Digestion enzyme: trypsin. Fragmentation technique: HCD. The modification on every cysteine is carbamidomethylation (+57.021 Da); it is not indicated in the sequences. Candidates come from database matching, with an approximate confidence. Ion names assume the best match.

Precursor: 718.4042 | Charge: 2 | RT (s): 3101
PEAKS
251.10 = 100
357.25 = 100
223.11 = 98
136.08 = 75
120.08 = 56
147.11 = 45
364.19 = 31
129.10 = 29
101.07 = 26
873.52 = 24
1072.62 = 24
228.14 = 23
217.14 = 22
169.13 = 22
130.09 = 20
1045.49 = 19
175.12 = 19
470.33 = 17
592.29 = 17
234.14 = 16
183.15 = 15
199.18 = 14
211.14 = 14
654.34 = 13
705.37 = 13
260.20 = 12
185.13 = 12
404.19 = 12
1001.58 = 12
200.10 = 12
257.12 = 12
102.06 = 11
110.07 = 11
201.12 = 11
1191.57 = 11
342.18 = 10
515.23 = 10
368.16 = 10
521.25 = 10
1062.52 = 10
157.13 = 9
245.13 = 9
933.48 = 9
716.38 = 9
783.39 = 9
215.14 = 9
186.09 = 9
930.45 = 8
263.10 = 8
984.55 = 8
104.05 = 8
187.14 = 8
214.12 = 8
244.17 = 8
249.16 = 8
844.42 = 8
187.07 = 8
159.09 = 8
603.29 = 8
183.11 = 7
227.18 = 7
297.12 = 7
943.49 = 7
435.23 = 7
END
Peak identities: 147.11 is y1, 260.20 is y2, 357.25 is y3, 470.33 is y4, 873.52 is y8, 1001.58 is y9, 1072.62 is y10, 251.10 is b2, 364.19 is b3, 435.23 is b4, 129.10 is y1-H2O, 130.09 is y1-NH3, 984.55 is y9-NH3, 1062.52 is b10-NH3, 223.11 is a2, 157.13 is IA-CO internal, 183.15 is IP-CO internal, 185.13 is IA internal, 186.09 is QG internal, 200.10 is AQ internal, 211.14 is IP internal, 257.12 is AQG internal, 404.19 is GQAF internal, 101.07 is Imm-Q, 120.08 is Imm-F, 136.08 is Imm-Y
Match: SYIAQGQAFIPLK - confident, 99%
Modifications: none
Elemental formula: C68H106N16O18
Theoretical neutral mass: 1434.7871 Da
Matched intensity: 65%
Backbone bonds with an ion: 8 of 12
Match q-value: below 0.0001
Measured neutral mass: 1434.794 Da